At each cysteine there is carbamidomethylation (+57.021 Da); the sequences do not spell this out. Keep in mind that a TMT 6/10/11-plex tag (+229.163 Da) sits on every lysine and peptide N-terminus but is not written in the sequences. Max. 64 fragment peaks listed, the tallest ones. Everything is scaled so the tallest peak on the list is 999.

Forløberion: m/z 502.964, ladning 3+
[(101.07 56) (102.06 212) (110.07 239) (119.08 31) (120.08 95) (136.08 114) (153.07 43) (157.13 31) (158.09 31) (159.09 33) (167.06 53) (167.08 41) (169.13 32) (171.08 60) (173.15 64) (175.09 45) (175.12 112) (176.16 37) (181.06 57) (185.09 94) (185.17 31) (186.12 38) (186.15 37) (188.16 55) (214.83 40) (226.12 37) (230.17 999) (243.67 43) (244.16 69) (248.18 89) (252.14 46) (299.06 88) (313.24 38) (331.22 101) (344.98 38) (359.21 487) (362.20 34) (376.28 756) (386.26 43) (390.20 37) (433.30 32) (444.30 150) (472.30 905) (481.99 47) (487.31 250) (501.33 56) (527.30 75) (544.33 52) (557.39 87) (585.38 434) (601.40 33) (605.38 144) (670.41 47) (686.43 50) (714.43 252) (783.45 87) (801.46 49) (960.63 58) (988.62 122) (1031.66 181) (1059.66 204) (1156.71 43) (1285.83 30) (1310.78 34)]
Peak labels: [(376.28, "y1 +K"), (605.38, "y3 +TQ"), (359.21, "b1 +E"), (472.30, "b2 +L"), (585.38, "b3 +I"), (714.43, "b4 +E"), (801.46, "b5 +S"), (487.31, "y2-17"), (244.16, "y2-17^2+"), (783.45, "b5-18"), (331.22, "a1"), (444.30, "a2"), (557.39, "a3"), (686.43, "a4"), (101.07, "imm(Q)"), (102.06, "imm(E)"), (230.17, "whole tag")]
Assignment: ELIESTTQK
Probability correct: 0.99
Mods: only the fixed ones; Formula: C60[13C]8H117N13[15N]2O22; Intensity explained: 64%; Cleavages seen: 7 of 8; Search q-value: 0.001; Order taken from the database: T7-Q8

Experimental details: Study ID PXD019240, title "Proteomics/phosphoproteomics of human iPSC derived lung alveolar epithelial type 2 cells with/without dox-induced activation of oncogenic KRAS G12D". Organism: Homo sapiens. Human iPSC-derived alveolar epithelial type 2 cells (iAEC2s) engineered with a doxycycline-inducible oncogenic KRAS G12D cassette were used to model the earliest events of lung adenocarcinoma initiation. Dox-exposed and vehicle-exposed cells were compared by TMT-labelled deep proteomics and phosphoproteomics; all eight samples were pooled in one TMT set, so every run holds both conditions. Conditions of this sample: strain: iPSC line with NKX2-1 GFP and SFTPC tdTomato reporters; material: iPSC-derived alveolar epithelial type 2 cells; genotype: doxycycline-inducible KRAS G12D in AAVS1; extract: whole proteome; tmt mix: doxycycline vs vehicle. The protease used was trypsin. Instrument used: Q Exactive HF-X. Fragment peaks have been charge-reduced to 1+ wherever their charge could be determined.